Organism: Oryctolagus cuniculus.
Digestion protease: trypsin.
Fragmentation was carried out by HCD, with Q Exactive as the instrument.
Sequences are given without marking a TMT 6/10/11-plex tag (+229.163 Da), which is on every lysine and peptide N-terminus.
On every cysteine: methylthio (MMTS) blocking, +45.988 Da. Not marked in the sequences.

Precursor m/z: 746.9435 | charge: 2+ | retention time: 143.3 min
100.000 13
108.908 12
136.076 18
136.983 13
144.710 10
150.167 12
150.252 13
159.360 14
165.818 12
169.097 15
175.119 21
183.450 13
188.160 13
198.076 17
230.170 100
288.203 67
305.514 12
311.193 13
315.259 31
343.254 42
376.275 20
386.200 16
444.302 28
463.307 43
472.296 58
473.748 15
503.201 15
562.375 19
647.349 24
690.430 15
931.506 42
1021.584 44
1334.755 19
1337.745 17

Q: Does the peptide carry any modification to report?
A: Modifications to report: none.

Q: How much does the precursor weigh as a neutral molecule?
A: 1491.872 Da, i.e. (m/z − 1.00728) × 2.

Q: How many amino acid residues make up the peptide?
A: The peptide has 9 residues.

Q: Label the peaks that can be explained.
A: [(136.08, "imm Y"), (169.10, "int PA"), (230.17, "intact tag"), (315.26, "a1"), (343.25, "b1"), (376.28, "y1"), (444.30, "a2"), (463.31, "y2"), (472.30, "b2"), (562.38, "y3"), (690.43, "y4"), (931.51, "b6"), (1021.58, "y7")]

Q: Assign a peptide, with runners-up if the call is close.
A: LEPAYQVSK - 0.99

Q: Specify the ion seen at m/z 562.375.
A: m/z 562.375 is due to y3, that is, the last 3 residues (VSK), charge 1+.